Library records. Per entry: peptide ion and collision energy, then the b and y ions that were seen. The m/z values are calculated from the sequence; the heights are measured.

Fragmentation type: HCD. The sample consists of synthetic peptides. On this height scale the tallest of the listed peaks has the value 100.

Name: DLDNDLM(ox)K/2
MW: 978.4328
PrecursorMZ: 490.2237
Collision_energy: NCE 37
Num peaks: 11
147.113 34 y1
229.118 66 b2
294.148 100 y2
344.145 8 b3
407.232 37 y3
458.188 35 b4
522.259 17 y4
573.215 2 b5
636.302 24 y5
751.329 45 y6
864.413 1 y7

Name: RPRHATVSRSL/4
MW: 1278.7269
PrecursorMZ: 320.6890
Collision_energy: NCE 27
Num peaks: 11
110.071 13 immonium H
183.112 6 b4(3+)
240.474 6 b6(3+)
274.164 18 b4(2+)
309.683 18 b5(2+)
354.541 8 b9(3+)
360.207 40 b6(2+)
375.235 5 y3
410.262 6 b3
462.267 100 y4
561.336 24 y5

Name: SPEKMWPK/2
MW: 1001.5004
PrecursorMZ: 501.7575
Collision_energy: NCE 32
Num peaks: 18
147.113 20 y1
185.092 23 b2
244.166 69 y2
314.135 11 b3
345.194 1 y5(2+)
380.178 1 b6(2+)
409.715 5 y6(2+)
428.705 3 b7(2+)
430.245 19 y3
442.230 9 b4
458.241 100 y7(2+)
561.285 20 y4
573.270 16 b5
689.380 32 y5
759.349 25 b6
818.423 41 y6
856.402 3 b7
915.476 6 y7

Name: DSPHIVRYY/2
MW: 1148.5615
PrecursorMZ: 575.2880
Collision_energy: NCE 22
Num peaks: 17
182.081 4 y1
203.066 3 b2
345.145 3 y2
403.219 4 b7(2+)
425.732 13 y6(2+)
437.178 10 b4
474.259 100 y7(2+)
484.751 9 b8(2+)
501.246 8 y3
517.775 24 y8(2+)
550.262 11 b5
600.314 21 y4
649.330 6 b6
713.398 16 y5
805.432 2 b7
850.457 9 y6
947.510 2 y7

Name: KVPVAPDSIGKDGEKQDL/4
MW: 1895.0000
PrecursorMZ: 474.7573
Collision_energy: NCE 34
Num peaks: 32
132.102 29 y1
228.171 18 b2
247.129 23 y2
248.168 3 b5(2+)
296.694 1 b6(2+)
316.666 1 y5(2+)
325.223 18 b3
368.196 3 y10(3+)
375.187 11 y3
397.207 1 y11(3+)
424.292 100 b4
465.249 1 b14(3+)
466.738 6 y8(2+)
467.900 90 y13(3+)
491.579 1 y14(3+)
495.249 41 y9(2+)
495.329 50 b5
503.282 14 y4
551.791 15 y10(2+)
556.953 1 y16(3+)
595.307 34 y11(2+)
632.325 3 y5
652.820 36 y12(2+)
689.346 11 y6
701.346 30 y13(2+)
707.409 3 b7
736.865 3 y14(2+)
794.441 2 b8
804.373 15 y7
932.468 4 y8
989.490 18 y9
1102.574 1 y10

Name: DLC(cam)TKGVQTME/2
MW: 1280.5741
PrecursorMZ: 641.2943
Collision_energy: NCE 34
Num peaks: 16
148.060 100 y1
229.118 31 b2
279.101 41 y2
380.149 6 y3
389.149 12 b3
451.724 4 b8(2+)
490.197 10 b4
502.247 7 b9(2+)
508.207 4 y4
675.313 12 b6
774.381 18 b7
792.392 6 y7
893.440 9 y8
902.440 12 b8
1003.488 11 b9
1053.470 6 y9

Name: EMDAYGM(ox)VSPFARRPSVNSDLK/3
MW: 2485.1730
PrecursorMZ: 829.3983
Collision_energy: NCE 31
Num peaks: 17
147.113 55 y1
260.197 100 y2
261.090 7 b2
376.117 15 b3
447.154 6 b4
743.910 8 y13(2+)
787.426 18 y14(2+)
836.960 15 y15(2+)
859.452 11 y8
910.478 7 y16(2+)
938.989 52 y17(2+)
1020.520 29 y18(2+)
1056.039 14 y19(2+)
1113.552 51 y20(2+)
1113.999 97 b20(2+)
1170.541 7 b21(2+)
1179.073 3 y21(2+)